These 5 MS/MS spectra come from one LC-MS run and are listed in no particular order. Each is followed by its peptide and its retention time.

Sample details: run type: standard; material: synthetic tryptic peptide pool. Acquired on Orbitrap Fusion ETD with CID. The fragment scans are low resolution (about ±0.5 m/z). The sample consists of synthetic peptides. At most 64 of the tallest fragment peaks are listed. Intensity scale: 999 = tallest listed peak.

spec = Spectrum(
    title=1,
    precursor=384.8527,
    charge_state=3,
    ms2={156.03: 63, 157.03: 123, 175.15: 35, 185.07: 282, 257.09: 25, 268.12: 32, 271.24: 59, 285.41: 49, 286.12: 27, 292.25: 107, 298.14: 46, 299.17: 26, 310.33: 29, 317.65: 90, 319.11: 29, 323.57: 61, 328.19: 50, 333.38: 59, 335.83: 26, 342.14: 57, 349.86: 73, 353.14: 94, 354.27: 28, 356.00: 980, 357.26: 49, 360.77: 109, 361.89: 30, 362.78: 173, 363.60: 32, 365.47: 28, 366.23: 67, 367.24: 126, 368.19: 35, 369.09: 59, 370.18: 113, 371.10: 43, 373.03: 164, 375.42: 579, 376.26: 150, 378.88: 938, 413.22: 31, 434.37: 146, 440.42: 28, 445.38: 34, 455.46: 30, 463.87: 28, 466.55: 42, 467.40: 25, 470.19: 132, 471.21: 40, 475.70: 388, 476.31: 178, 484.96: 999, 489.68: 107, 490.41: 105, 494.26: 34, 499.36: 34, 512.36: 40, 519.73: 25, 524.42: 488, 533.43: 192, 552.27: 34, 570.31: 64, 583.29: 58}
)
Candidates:
#1 SPTFHLGDAAH - 99%
What each peak is: 156.03 y1; 157.03 a2; 185.07 b2; 286.12 b3; 292.25 y6^2; 298.14 y3; 356.00 y10^3; 360.77 y7^2; 378.88 p-H2O^3; 413.22 y4; 434.37 y8^2; 470.19 y5; 471.21 y5 M+1; 484.96 y9^2; 490.41 b10-H2O^2; 524.42 y10-H2O^2; 533.43 y10^2; 570.31 b5; 583.29 y6
Elution time: 25.7 minutes

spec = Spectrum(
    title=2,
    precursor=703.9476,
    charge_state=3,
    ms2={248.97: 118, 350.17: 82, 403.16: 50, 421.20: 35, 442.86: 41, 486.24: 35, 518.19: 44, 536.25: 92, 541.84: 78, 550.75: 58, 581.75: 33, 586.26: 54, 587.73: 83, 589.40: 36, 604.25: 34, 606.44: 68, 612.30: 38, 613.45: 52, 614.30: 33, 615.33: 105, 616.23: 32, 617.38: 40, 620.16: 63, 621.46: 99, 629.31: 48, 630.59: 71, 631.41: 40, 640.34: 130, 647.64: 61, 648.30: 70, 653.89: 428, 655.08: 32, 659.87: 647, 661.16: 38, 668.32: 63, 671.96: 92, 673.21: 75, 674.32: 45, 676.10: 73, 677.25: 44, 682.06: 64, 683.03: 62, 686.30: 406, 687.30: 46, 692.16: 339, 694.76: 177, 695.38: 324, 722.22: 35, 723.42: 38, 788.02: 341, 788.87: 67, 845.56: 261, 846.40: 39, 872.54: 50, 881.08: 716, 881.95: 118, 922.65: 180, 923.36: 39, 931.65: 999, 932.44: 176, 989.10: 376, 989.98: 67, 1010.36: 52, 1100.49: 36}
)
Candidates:
#1 FSHVDSPNSEC[+57.0215]KGEDATDD - 99%
What each peak is: 248.97 y2; 350.17 y3; 403.16 y4-H2O; 421.20 y4; 486.24 b9^2; 518.19 y5-H2O; 536.25 y5; 550.75 b10^2; 586.26 b5; 587.73 b16^3; 621.46 b17^3; 659.87 b18^3; 673.21 b6; 694.76 b12^2; 722.22 y7; 723.42 b13^2; 788.02 b14^2; 845.56 b15^2; 881.08 b16^2; 922.65 b17-H2O^2; 931.65 b17^2; 989.10 b18^2; 1010.36 y9; 1100.49 b10
Elution time: 16.4 minutes

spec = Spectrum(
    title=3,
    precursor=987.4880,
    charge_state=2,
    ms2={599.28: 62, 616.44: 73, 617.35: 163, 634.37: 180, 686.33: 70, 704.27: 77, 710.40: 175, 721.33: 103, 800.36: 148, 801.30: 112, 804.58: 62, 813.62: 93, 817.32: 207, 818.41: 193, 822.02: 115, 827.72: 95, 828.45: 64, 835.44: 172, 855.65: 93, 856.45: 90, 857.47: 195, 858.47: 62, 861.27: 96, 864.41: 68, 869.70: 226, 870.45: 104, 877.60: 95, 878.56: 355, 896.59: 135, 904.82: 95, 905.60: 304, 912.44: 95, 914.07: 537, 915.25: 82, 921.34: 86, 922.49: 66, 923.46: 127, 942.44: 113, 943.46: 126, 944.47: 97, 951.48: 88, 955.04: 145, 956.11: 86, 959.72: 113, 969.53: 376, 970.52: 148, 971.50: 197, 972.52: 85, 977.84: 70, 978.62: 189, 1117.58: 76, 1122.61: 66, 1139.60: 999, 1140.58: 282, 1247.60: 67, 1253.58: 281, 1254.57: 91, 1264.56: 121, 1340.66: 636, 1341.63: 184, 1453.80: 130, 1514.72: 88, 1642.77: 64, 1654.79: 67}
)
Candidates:
#1 GYVSNISNPANFHIQLAE - 99%
What each peak is: 616.44 b6-H2O; 617.35 b6-NH3; 634.37 b6; 704.27 b7-NH3; 710.40 y6; 721.33 b7; 817.32 b8-H2O; 822.02 b15^2; 835.44 b8; 857.47 y7; 858.47 y7 M+1; 877.60 y16^2; 878.56 b16^2; 914.07 b17^2; 971.50 y8; 972.52 y8 M+1; 978.62 p-H2O^2; 1117.58 b11; 1122.61 y10-NH3; 1139.60 y10; 1140.58 y10 M+1; 1247.60 b12-NH3; 1253.58 y11; 1254.57 y11 M+1; 1264.56 b12; 1340.66 y12; 1341.63 y12 M+1; 1453.80 y13; 1514.72 b14; 1642.77 b15; 1654.79 y15
Elution time: 44.1 minutes

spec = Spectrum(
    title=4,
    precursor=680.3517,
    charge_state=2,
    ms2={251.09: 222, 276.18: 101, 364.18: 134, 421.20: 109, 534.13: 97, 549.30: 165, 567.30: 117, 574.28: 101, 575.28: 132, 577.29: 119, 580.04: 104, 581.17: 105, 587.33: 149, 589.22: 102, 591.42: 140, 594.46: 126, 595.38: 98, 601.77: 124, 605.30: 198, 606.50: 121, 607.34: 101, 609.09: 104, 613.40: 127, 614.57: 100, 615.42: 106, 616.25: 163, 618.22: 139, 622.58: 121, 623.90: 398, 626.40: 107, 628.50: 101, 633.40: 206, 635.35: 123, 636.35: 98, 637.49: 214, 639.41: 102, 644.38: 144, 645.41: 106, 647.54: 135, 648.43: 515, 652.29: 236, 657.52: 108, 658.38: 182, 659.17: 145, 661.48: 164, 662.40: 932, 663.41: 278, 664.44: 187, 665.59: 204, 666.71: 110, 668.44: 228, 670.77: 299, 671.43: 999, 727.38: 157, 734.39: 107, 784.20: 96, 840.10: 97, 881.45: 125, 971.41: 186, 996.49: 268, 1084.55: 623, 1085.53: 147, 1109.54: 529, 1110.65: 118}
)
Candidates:
#1 LHIDM[+15.9949]TPFLKE - 99%
What each peak is: 251.09 b2; 276.18 y2; 364.18 b3; 623.90 y10^2; 626.40 b5; 633.40 y5; 671.43 p-H2O^2; 727.38 b6; 734.39 y6; 881.45 y7; 971.41 b8; 996.49 y8; 1084.55 b9; 1085.53 b9 M+1; 1109.54 y9; 1110.65 y9 M+1
Elution time: 35.1 minutes

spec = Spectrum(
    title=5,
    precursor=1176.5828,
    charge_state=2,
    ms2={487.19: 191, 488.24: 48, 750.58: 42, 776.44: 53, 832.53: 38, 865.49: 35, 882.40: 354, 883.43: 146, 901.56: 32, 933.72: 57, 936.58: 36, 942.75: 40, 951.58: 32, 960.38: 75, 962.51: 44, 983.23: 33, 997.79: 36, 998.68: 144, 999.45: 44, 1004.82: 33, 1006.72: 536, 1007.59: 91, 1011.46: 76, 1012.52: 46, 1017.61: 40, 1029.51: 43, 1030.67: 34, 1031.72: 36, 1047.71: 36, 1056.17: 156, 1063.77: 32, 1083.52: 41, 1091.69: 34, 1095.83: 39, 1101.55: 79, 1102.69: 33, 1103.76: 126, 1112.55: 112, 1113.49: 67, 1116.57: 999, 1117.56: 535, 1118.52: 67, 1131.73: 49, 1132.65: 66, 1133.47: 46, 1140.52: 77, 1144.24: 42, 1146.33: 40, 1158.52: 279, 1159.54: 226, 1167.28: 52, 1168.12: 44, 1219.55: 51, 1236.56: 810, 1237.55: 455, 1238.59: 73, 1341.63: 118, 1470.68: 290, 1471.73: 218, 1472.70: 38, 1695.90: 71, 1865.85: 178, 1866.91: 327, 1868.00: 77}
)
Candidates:
#1 AAVVPQEHQGVPQEPQGLPDQQ - 99%
What each peak is: 487.19 y4; 488.24 y4 M+1; 832.53 b8; 882.40 y8; 883.43 y8 M+1; 960.38 b9; 1006.72 y18^2; 1011.46 y9; 1012.52 y9 M+1; 1017.61 b10; 1056.17 y19^2; 1103.76 b21^2; 1116.57 b11; 1117.56 b11 M+1; 1219.55 y11-NH3; 1236.56 y11; 1237.55 y11 M+1; 1341.63 b13; 1470.68 b14; 1471.73 b14 M+1; 1695.90 b16; 1865.85 b18
Elution time: 29.3 minutes